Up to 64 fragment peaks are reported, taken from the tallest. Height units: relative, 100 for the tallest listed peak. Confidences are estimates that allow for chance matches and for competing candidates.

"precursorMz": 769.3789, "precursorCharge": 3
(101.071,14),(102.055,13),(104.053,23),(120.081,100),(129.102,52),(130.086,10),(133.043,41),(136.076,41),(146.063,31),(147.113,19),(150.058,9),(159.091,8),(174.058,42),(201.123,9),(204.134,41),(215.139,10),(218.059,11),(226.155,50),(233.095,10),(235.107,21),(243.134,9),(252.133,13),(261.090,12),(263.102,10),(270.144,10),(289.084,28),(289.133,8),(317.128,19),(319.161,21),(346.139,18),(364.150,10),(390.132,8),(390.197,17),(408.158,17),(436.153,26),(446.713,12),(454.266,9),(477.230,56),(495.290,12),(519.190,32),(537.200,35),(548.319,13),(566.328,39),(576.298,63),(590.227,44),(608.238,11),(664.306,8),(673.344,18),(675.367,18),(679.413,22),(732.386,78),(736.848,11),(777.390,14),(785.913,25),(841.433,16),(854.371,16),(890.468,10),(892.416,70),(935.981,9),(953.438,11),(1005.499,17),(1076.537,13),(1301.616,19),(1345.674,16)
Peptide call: (ac)-MDFTAQPKPATALC(cam)GVVSADGK (very high, 99%)
Modified residues: acetylation on the N-terminus and carbamidomethylation on C14
Protein match: Sister chromatid cohesion protein PDS5 homolog A (PDS5A, Q29RF7)
Protein's organism: Homo sapiens
Neutral mass: 2305.115 Da
Order not shown by the fragments: P7-K8, P9-T11
Matched peaks:
147.113  y1 +K
204.134  y2 +G
319.161  y3 +D
390.197  y4 +A
477.230  y5 +S
576.298  y6 +V
675.367  y7 +V
732.386  y8 +G
892.416  y9 +C(cam)
446.713  y9²⁺
1005.499  y10 +L
1076.537  y11 +A
1345.674  y14 +PAT
673.344  y14²⁺
785.913  y16²⁺ +PK
935.981  y19²⁺ +TAQ
174.058  b1 +(ac)-M
289.084  b2 +D
436.153  b3 +F
537.200  b4 +T
608.238  b5 +A
1301.616  b12
129.102  y1-H2O
130.086  y1-NH3
841.433  y17-NH3²⁺
519.190  b4-H2O
590.227  b5-H2O
146.063  a1
261.090  a2
408.158  a3
218.059  int(C(cam)G)
226.155  int(PK)
235.107  int(DF-CO)
252.133  int(PAT-H2O)
263.102  int(DF)
270.144  int(PAT)
317.128  int(C(cam)GV)
346.139  int(DFT-H2O)
364.150  int(DFT)
454.266  int(PATAL)
495.290  int(PKPAT)
566.328  int(PKPATA)
101.071  immonium Q
104.053  immonium M
120.081  immonium F
133.043  immonium C(cam)

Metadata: Biological source: Homo sapiens. Experimental condition: method: strong cation exchange fractionation; extract: strong cation exchange peptide fraction; fraction: SCX fraction 3. Enzyme used for proteolysis: trypsin. Fragmentation was carried out by HCD.